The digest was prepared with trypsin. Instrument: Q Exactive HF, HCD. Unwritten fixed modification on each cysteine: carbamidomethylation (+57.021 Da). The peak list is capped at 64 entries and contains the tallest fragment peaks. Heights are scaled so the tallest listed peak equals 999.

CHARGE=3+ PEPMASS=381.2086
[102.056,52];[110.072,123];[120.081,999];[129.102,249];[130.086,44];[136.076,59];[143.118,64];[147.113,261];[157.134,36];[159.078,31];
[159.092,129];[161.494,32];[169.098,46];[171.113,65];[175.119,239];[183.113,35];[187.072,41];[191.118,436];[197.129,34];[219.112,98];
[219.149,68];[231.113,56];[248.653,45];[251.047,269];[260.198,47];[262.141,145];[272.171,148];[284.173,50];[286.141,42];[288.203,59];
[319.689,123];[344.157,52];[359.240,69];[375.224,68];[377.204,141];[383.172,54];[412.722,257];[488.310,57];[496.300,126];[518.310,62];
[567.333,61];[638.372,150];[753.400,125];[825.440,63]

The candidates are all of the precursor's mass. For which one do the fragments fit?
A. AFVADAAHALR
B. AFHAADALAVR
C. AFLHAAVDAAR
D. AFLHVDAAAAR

The peptide is AFVADAAHALR (A). Matching the b and y ions to the spectrum gives 13 for A, 2 for B, 3 for C and 3 for D.

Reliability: 0.99
Fragment annotation: 175.119 -> y(1), 288.203 -> y(2), 359.240 -> y(3), 496.300 -> y(4), 248.653 -> y(4)++, 567.333 -> y(5), 284.173 -> y(5)++, 638.372 -> y(6), 319.689 -> y(6)++, 753.400 -> y(7), 377.204 -> y(7)++, 412.722 -> y(8)++, 219.112 -> b(2), 191.118 -> a(2), 143.118 -> internal VA-CO, 159.078 -> internal AD-CO, 171.113 -> internal VA, 187.072 -> internal AD, 286.141 -> internal VAD, 110.072 -> immonium H, 120.081 -> immonium F